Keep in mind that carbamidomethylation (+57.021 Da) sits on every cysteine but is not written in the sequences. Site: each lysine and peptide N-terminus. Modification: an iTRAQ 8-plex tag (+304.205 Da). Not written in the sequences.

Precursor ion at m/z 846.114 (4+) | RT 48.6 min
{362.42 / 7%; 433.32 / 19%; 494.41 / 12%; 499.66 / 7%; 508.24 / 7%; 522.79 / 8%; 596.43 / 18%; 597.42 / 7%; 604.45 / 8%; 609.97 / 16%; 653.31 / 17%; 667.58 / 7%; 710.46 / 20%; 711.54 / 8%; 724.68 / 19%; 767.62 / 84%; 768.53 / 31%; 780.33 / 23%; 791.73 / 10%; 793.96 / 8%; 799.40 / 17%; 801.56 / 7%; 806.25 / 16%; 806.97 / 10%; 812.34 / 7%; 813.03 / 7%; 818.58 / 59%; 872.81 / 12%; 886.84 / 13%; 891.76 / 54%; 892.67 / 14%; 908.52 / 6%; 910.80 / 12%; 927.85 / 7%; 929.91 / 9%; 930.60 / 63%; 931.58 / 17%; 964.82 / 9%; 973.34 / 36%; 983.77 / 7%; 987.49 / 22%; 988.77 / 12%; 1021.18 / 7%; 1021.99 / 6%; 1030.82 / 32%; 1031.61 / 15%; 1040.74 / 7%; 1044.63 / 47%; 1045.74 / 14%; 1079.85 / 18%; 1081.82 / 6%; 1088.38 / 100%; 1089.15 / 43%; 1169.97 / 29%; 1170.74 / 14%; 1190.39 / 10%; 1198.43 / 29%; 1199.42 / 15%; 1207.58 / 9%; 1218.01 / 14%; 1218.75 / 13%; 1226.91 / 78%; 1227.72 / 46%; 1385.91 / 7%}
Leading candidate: GAYGGGYGGYDDYNGYNDGYGFGSDRFGR
Chance of being right: 0.99
Mods: only the fixed ones
Matched intensity: 69%
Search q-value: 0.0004
Measured neutral mass: 3380.427 Da
Stretches of unproven order: Y13-G15, G19-R29
Ion assignments: b(1) = 362.42, b(2) = 433.32, b(8)(2+) = 494.41, b(3) = 596.43, b(3) iso1 = 597.42, y(11)(2+) = 609.97, b(4) = 653.31, y(12)(2+) = 667.58, b(5) = 710.46, b(5) iso1 = 711.54, y(13)(2+) = 724.68, b(6) = 767.62, b(6) iso1 = 768.53, y(20)(3+) = 780.33, y(21)(3+) = 799.40, y(14)(2+) = 806.25, y(23)(3+) = 872.81, b(15)(2+) = 886.84, y(16)(2+) or y(24)(3+) = 891.76, y(25)(3+) = 910.80, b(7) = 930.60, b(7) iso1 = 931.58, y(17)(2+) = 973.34, b(8) = 987.49, y(18)(2+) = 1030.82, b(9) = 1044.63, b(9) iso1 = 1045.74, y(19)(2+) = 1088.38, y(20)(2+) = 1169.97, y(21)(2+) = 1198.43, b(10) = 1207.58, y(11) = 1218.75, y(22)(2+) = 1226.91

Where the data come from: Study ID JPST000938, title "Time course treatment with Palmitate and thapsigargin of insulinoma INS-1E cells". Organism of origin: Rattus rattus. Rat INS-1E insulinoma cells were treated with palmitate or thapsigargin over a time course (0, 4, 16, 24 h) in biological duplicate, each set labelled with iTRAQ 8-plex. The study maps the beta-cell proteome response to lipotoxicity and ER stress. Experimental condition: material: INS-1E insulinoma cells; strain: INS-1E. The protein sample was treated with trypsin for digestion. Acquisition details: instrument LTQ Orbitrap Velos, fragmentation CID. Expect fragment mass errors of up to 0.5 m/z.